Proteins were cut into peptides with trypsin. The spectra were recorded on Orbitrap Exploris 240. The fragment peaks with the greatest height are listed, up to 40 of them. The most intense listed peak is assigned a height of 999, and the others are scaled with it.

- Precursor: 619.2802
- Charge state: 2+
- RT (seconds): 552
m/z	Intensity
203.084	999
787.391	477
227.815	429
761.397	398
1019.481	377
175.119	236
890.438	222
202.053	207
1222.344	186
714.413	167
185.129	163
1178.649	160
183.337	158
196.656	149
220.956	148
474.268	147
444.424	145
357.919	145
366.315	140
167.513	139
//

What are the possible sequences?
AM[Oxidation]EEGVMAVER
Confidence: high

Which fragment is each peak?
175.119	y1
474.268	y4
761.397	y7
890.438	y8
1019.481	y9

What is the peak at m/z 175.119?
m/z 175.119: y1, the last residue (R), charge 1+.